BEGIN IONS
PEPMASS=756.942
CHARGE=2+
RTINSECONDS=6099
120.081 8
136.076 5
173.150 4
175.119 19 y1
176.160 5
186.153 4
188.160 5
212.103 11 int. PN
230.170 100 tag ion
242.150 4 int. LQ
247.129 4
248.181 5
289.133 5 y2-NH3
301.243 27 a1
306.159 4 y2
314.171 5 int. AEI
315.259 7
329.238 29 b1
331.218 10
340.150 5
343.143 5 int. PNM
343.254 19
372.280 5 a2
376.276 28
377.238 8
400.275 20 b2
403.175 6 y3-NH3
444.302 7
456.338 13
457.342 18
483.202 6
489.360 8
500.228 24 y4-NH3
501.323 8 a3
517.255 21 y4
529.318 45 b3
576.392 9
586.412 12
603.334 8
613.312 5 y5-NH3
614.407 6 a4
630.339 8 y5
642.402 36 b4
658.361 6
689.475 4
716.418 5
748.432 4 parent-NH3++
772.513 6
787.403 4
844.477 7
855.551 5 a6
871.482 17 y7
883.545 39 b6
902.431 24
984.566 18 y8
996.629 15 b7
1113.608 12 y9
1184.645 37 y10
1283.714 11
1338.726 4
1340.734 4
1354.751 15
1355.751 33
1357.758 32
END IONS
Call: [TMT6plex]-VAEILQLPNMR, probability 99%
PTMs: a TMT 6/10/11-plex tag on the N-terminus
Chemical formula: C64[13C]4H118N17[15N]O18S
Matched intensity: 60%
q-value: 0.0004
From protein: GH08937p (ND-24, Q7JYN2)
Protein positions: 121-131
Taxon: Drosophila melanogaster

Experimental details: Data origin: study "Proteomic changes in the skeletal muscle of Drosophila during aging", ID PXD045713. organism=Drosophila melanogaster. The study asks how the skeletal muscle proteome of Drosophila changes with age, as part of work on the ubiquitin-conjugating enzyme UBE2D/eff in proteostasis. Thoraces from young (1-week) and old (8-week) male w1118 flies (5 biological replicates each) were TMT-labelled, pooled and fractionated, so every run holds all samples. Conditions of this sample: run type: fraction series; strain: w1118; material: thorax (skeletal muscle), male; mixed conditions: age 1 week and 8 weeks; fraction: 11. Protein cleavage by trypsin. Tandem mass spectra were obtained on Orbitrap Fusion by means of HCD fragmentation.